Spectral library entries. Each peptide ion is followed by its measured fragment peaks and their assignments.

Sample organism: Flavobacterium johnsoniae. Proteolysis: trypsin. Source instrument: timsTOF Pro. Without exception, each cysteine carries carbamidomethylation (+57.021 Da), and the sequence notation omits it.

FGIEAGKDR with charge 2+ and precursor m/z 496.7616
205.096 14 b2
206.099 14
215.133 17
290.143 16 y2
290.181 25 a3
300.151 15
318.182 41 b3
371.189 12 GIEA internal
394.717 82 y7^2
405.179 13
419.230 37 a4
447.225 26 b4
475.261 374 y4
486.303 35
487.263 31
491.268 11
498.770 10
529.274 49 y5-17
546.299 486 y5
598.317 11
640.303 17
649.362 34
657.329 127 y6-18
658.308 22 y6-17
675.341 999 y6
685.323 17
686.323 25
704.338 11
771.412 17
788.426 357 y7
803.386 17
805.465 62
827.442 37 y8-18
845.446 549 y8
855.421 17
912.500 38
915.469 43
973.513 56
991.518 806
Confidence in the match: very high

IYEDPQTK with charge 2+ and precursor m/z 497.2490
226.117 53 PQ internal
249.156 53 a2
251.986 30
277.150 35 b2
288.284 16
289.512 37
293.109 47
312.161 35
341.140 27
359.145 59
376.220 26 y3
381.219 53
417.147 54
432.203 56
438.235 101
440.701 66 y7^2
446.066 10
455.253 68
455.267 36 y4-18
455.736 72
457.249 77
473.269 779 y4
515.246 37
519.283 27
522.232 51
539.282 24
550.248 40
556.275 46
570.277 26 y5-18
571.234 43
581.270 32
588.289 112
588.304 114 y5
589.300 94
590.222 30
616.369 48
651.281 32
655.368 30
663.281 97
671.341 78
673.350 57
676.292 29
699.328 207 y6-18
701.524 16
716.288 30
717.341 999 y6
734.315 34
734.336 55
742.387 45
746.322 16 b6
752.421 47
755.374 43
806.351 39
819.366 50
864.389 53
880.407 686 y7
890.411 47
Confidence in the match: very high